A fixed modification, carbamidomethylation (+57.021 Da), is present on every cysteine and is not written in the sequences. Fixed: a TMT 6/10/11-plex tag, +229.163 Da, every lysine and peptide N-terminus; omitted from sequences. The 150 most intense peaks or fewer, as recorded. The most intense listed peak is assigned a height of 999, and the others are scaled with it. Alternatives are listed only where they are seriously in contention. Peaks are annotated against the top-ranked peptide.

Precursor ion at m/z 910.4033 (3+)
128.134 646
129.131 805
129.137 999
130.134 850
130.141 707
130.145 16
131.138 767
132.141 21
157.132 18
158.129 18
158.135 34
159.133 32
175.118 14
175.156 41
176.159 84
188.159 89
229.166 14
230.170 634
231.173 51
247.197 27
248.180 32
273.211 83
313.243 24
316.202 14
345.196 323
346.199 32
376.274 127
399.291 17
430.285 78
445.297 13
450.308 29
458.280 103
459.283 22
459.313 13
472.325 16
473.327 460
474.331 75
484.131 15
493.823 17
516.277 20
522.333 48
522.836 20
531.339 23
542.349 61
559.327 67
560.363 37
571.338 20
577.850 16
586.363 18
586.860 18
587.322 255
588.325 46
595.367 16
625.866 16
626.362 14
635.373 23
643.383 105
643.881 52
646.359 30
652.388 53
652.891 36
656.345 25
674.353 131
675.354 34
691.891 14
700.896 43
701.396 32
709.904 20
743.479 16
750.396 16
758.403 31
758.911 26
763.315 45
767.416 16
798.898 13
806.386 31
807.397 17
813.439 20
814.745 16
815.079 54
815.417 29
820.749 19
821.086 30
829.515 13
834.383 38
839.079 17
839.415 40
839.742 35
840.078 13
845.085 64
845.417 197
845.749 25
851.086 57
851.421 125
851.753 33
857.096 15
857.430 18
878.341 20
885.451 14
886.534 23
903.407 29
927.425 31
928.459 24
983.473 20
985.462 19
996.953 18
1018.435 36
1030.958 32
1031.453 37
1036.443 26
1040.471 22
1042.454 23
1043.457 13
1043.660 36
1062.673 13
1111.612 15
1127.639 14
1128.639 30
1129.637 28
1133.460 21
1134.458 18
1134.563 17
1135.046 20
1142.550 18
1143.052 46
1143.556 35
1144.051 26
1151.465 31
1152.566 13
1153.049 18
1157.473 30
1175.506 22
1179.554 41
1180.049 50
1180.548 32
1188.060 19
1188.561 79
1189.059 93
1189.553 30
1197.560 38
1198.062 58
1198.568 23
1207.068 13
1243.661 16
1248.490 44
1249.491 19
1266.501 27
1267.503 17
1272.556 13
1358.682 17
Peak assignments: reporter ion at 128.134 | reporter ion at 129.131 | reporter ion at 129.137 | reporter ion at 130.134 | reporter ion at 130.141 | reporter ion at 130.145 | reporter ion at 131.138 | reporter ion iso1 at 132.141 | whole tag at 230.170 | whole tag iso1 at 231.173 | b1 at 345.196 | b1 iso1 at 346.199 | y1 at 376.274 | a2 at 430.285 | int SK at 445.297 | y4-H3PO4²⁺ at 450.308 | b2 at 458.280 | b2 iso1 at 459.283 | y2 at 473.327 | y2 iso1 at 474.331 | y5-H3PO4²⁺ at 493.823 | y6-H3PO4²⁺ at 522.333 | y6-H3PO4²⁺ iso1 at 522.836 | y3-H3PO4 at 542.349 | a3 at 559.327 | y7-H3PO4²⁺ at 586.363 | y7-H3PO4²⁺ iso1 at 586.860 | b3 at 587.322 | b3 iso1 at 588.325 | y8-H3PO4²⁺ at 643.383 | y8-H3PO4²⁺ iso1 at 643.881 | a4 at 646.359 | b4-H2O at 656.345 | b4 at 674.353 | b4 iso1 at 675.354 | y9-H3PO4²⁺ at 700.896 | y9-H3PO4²⁺ iso1 at 701.396 | y10-H3PO4²⁺ at 758.403 | y10-H3PO4²⁺ iso1 at 758.911 | a5 at 806.386 | a5 iso1 at 807.397 | b5 at 834.383 | b6-H3PO4 at 903.407 | b7-H3PO4 at 1018.435 | b14-H2O²⁺ at 1036.443 | y6-H3PO4 at 1043.660 | b8-H3PO4 at 1133.460 | b8-H3PO4 iso1 at 1134.458 | b9-H3PO4 at 1248.490 | b9-H3PO4 iso1 at 1249.491
ID: DLESCS[Phospho]DDDNQGSKS[Phospho]PK
Estimated probability: 65%
Alternative assignments: DLESCS[Phospho]DDDNQGS[Phospho]KSPK 35%
Protein match: G patch domain-containing protein 4 (GPATCH4, Q5T3I0)

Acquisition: The biological source of the sample is Homo sapiens. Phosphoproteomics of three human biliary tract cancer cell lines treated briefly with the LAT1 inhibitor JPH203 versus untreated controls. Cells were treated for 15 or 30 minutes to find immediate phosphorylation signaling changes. Sample conditions: material: biliary tract cancer cells; strain: KKU-055; time: 30 min; extract: Fe(III)-IMAC phosphopeptide enrichment. The protease here was trypsin. Acquisition was done on Q Exactive.